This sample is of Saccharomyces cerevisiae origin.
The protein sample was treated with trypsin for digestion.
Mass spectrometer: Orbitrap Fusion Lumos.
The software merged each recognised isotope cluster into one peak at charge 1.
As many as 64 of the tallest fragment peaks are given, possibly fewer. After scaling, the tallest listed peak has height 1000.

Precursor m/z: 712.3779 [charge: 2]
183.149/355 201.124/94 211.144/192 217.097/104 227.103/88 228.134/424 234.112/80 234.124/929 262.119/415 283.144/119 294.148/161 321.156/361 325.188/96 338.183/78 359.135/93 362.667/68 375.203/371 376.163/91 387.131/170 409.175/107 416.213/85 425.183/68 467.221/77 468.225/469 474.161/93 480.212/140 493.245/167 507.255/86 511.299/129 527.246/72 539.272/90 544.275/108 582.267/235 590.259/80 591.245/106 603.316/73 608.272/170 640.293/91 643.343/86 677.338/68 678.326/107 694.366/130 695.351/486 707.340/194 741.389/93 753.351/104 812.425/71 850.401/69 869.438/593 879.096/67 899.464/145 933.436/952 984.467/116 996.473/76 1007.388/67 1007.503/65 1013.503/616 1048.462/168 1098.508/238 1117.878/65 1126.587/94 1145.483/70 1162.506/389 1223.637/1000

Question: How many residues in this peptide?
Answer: Residue count: 13.

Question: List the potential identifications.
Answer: SIPINSATEHLNK
Conf.: 99%

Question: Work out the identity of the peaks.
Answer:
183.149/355 [?] 201.124/94 [b2] 211.144/192 [?] 217.097/104 [?] 227.103/88 [?] 228.134/424 [?] 234.112/80 [?] 234.124/929 [?] 262.119/415 [?] 283.144/119 [?] 294.148/161 [?] 321.156/361 [?] 325.188/96 [?] 338.183/78 [?] 359.135/93 [?] 362.667/68 [?] 375.203/371 [?] 376.163/91 [?] 387.131/170 [?] 409.175/107 [?] 416.213/85 [?] 425.183/68 [?] 467.221/77 [?] 468.225/469 [?] 474.161/93 [?] 480.212/140 [?] 493.245/167 [?] 507.255/86 [y9++] 511.299/129 [y4] 527.246/72 [?] 539.272/90 [?] 544.275/108 [?] 582.267/235 [?] 590.259/80 [?] 591.245/106 [?] 603.316/73 [y11-H2O++] 608.272/170 [?] 640.293/91 [?] 643.343/86 [?] 677.338/68 [?] 678.326/107 [?] 694.366/130 [?] 695.351/486 [?] 707.340/194 [?] 741.389/93 [y6] 753.351/104 [?] 812.425/71 [y7] 850.401/69 [?] 869.438/593 [?] 879.096/67 [?] 899.464/145 [y8] 933.436/952 [?] 984.467/116 [?] 996.473/76 [y9-NH3] 1007.388/67 [?] 1007.503/65 [?] 1013.503/616 [y9] 1048.462/168 [?] 1098.508/238 [?] 1117.878/65 [?] 1126.587/94 [y10] 1145.483/70 [?] 1162.506/389 [?] 1223.637/1000 [y11]

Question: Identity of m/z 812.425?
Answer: m/z 812.425 = y7; the last 7 residues (ATEHLNK), charge 1+.

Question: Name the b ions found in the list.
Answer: b2.

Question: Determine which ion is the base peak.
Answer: m/z 1223.637, ion y11, the last 11 residues (PINSATEHLNK), charge 1+.

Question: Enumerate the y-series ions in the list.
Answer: y4, y6, y7, y8, y9, y10 and y11.